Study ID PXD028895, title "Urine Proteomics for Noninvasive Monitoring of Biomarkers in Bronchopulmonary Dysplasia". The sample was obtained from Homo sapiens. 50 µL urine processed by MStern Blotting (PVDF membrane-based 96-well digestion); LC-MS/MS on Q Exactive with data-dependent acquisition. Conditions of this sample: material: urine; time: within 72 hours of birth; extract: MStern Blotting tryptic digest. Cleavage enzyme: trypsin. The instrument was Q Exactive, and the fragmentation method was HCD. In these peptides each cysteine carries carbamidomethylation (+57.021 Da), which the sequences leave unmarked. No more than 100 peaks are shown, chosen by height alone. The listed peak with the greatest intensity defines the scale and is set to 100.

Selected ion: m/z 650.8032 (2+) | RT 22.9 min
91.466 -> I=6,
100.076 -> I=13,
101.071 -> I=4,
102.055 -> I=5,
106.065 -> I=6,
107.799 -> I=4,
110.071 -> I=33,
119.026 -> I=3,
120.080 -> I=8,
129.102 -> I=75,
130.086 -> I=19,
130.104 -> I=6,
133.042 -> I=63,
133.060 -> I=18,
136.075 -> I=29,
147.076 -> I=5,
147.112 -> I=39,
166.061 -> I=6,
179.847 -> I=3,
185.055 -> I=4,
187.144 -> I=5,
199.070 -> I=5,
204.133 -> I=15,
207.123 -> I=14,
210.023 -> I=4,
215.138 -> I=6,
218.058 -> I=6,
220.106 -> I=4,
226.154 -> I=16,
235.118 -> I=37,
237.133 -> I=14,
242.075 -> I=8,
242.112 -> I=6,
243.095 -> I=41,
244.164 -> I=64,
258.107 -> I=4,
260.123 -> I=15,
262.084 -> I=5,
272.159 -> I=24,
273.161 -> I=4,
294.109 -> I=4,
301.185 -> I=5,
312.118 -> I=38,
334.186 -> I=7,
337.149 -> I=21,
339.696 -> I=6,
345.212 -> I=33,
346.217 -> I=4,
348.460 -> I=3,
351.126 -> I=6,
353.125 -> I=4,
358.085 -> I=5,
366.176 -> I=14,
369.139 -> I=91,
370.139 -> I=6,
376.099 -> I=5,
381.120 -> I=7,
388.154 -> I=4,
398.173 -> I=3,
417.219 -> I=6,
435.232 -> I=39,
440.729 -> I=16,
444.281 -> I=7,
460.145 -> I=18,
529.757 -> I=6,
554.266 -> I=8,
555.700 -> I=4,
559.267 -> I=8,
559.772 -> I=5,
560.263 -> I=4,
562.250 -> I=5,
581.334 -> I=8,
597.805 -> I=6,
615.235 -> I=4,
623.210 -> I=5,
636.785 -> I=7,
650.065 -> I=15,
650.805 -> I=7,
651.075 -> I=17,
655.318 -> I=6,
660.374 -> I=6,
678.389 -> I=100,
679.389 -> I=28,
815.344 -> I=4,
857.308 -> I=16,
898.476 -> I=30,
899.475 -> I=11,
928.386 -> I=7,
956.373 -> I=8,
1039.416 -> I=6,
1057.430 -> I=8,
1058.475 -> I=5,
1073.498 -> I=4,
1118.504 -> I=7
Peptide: (fo)-VDCGYPHVTPK
Assignment confidence: 0.85
PTMs: formylation on the N-terminus
Precursor mass error: +0.1 ppm
Explained intensity: 62%
Backbone bonds with an ion: 9 of 10
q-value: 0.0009
Peak identities: 678.39 = y6, 129.10 = y1-H2O, 244.16 = y2, 133.04 = immonium C(cam), 243.10 = b2, 147.11 = y1, 435.23 = int. PHVT, 235.12 = int. PH, 345.21 = y3, 110.07 = immonium H, 898.48 = y8, 136.08 = immonium Y, 679.39 = y6 iso1, 130.09 = y1-NH3, 460.15 = b4, 440.73 = y8-H2O^2, 226.15 = y2-H2O, 857.31 = b7, 207.12 = int. PH-CO, 237.13 = int. HV, 100.08 = a1, 899.48 = y8 iso1, 1057.43 = b9, 956.37 = b8, 581.33 = y5, 381.12 = int. CGY, 334.19 = int. PHV, 928.39 = a8, 444.28 = y4, 130.10 = y1-H2O iso1, 660.37 = y6-H2O, 529.76 = y9^2, 218.06 = int. CG, 339.70 = y6^2, 1039.42 = b9-H2O, 623.21 = b5, 346.22 = y3 iso1